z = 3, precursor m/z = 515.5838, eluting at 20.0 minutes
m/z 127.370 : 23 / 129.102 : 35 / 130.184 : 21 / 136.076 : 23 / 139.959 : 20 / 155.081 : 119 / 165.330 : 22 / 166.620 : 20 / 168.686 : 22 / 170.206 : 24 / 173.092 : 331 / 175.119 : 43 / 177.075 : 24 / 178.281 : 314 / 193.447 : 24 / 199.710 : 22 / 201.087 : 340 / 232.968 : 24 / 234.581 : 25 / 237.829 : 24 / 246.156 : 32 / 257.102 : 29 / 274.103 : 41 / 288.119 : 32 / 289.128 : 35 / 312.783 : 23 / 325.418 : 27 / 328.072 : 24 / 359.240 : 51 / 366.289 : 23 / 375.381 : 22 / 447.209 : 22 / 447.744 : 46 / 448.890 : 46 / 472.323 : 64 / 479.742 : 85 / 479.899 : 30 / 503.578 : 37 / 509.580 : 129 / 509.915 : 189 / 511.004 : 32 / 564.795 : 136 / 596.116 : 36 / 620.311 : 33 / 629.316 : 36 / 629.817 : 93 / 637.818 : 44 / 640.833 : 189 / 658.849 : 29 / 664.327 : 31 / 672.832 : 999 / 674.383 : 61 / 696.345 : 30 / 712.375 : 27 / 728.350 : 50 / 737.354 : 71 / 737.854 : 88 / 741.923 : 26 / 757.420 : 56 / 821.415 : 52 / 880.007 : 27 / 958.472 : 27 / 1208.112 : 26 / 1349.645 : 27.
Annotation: 175.12 (y1 +R) | 246.16 (y2 +A) | 359.24 (y3 +L) | 472.32 (y4 +I) | 674.38 (y6 +SD) | 821.42 (y7 +M[+15.9949]) | 958.47 (y8 +H) | 479.74 (y8++) | 564.80 (y10++ +GL) | 629.32 (y11++ +E) | 672.83 (y12++ +S) | 448.89 (y12+++) | 737.35 (y13++ +E) | 201.09 (b2 +AE) | 288.12 (b3 +S) | 757.42 (y7-CH4SO) | 447.74 (y8-CH4SO++) | 620.31 (y11-H2O++) | 640.83 (y12-CH4SO++) | 728.35 (y13-H2O++) | 173.09 (a2) | 509.58 (precursor-H2O+++) | 274.10 (int(SEG)) | 509.92 (precursor-H2O+++ isotope) | 737.85 (y13++ isotope)
First choice: AESEGLHM[+15.9949]SDILAR [99%]
Modified residues: oxidation on M8 | Elemental formula: C63H105N19O24S | Precursor error: -0.3 ppm | Bond coverage: 11 of 13 | From protein: Putative ATP-dependent helicase/translocase YwqA (ywqA, P94593) | Observed mass: 1543.730 Da

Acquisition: The sample under study is from Bacillus subtilis subsp. subtilis str. 168. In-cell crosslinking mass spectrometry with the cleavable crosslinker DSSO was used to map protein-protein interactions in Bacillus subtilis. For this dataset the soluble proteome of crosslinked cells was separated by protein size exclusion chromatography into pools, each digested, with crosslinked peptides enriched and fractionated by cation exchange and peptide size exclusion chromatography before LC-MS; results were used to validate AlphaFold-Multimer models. Sample conditions: strain: 168; material: cells, soluble proteome; treatment: in-cell crosslinking with DSSO; extract: crosslinked peptides enriched by cation exchange and size exclusion chromatography. The peptides come from proteins digested with trypsin. MS/MS acquired on Orbitrap Fusion Lumos.